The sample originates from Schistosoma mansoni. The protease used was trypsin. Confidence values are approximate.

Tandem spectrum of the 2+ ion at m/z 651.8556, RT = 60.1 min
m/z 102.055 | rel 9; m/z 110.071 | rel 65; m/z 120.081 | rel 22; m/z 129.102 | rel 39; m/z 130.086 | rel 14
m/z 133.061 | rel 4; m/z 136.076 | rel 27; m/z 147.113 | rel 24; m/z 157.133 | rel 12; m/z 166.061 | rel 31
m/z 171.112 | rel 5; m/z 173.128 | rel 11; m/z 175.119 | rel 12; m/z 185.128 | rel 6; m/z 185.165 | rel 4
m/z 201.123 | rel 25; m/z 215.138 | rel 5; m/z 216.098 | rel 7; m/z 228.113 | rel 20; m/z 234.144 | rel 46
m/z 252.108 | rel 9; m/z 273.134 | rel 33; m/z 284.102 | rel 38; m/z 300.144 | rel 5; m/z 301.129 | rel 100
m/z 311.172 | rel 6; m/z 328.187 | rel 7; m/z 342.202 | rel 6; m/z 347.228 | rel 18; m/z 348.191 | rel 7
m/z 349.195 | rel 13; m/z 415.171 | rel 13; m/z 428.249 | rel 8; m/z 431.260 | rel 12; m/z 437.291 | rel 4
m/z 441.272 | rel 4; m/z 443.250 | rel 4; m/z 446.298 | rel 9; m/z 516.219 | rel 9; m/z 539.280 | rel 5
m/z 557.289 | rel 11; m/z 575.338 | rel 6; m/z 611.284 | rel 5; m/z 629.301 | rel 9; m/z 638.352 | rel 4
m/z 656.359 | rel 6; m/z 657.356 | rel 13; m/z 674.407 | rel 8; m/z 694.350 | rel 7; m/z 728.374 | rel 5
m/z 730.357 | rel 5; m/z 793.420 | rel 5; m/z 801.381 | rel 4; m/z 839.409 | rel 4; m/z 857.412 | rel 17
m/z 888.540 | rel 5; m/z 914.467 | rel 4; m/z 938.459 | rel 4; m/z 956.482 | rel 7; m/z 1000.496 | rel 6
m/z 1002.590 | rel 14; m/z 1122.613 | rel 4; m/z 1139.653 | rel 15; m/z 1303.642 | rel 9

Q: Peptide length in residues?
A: 11 residues long.

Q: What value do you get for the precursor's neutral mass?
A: It comes to 1301.697 Da, via (m/z − 1.00728) × 2.

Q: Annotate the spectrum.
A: y1 = 147.113, y2 = 234.144, y3 = 347.228, y4 = 446.298, y5 = 575.338, y6 = 674.407, y8 = 888.540, y9 = 1002.590, b2 = 301.129, b3 = 415.171, b4 = 516.219, b5 = 629.301, b6 = 728.374, b7 = 857.412, b8 = 956.482, y1-H2O = 129.102, y1-NH3 = 130.086, y10-NH3 = 1122.613, b7-H2O = 839.409, a2 = 273.134, IS-CO internal = 173.128, IS internal = 201.123, TI internal = 215.138, NT internal = 216.098, HN internal = 252.108, VEV internal = 328.187, IVE internal = 342.202, NTIV internal = 428.249, IVEV internal = 441.272, TIVE internal = 443.250, E immonium = 102.055, H immonium = 110.071, Y immonium = 136.076

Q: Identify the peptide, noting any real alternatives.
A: YHNTIVEVISK
Confidence in the match: near certain, 99%